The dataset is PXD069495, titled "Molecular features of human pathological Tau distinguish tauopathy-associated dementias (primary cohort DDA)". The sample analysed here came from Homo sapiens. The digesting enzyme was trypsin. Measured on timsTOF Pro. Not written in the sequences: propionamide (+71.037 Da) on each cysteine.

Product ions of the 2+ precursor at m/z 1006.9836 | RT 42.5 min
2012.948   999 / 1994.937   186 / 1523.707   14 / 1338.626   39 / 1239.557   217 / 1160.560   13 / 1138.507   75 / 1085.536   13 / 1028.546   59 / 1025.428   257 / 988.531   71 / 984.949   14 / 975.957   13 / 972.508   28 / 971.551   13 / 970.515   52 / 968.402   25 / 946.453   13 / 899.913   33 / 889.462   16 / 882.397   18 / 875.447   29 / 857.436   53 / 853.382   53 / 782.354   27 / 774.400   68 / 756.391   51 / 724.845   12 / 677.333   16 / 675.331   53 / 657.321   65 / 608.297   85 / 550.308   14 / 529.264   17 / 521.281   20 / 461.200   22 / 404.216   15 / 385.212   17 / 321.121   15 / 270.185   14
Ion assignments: [(608.297, "y6"), (782.354, "y7 +C"), (853.382, "y8 +A"), (968.402, "y9 +D"), (1025.428, "y10 +G"), (1138.507, "y11 +L"), (1239.557, "y12 +T"), (1338.626, "y13 +V"), (1523.707, "y15 +GQ"), (899.913, "y18^2 +TSS"), (675.331, "b7"), (774.400, "b8 +V"), (875.447, "b9 +T"), (988.531, "b10 +L"), (1160.560, "b12 +GD"), (724.845, "y14-H2O^2"), (385.212, "b4-H2O"), (529.264, "b6-H2O"), (657.321, "b7-H2O"), (756.391, "b8-H2O"), (857.436, "b9-H2O"), (970.515, "b10-H2O"), (2012.948, "precursor")]
Assignment: TLTSSGQVTLGDACSASTSR (confidence 0.99)
Molecular formula: C79H137N25O34S
Calculated mass: 2011.9480 Da
Bond coverage: 10 of 19
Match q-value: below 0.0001
Protein's organism: Homo sapiens
Stretches of unproven order: T1-L2, T3-S5, G6-Q7, S15-R20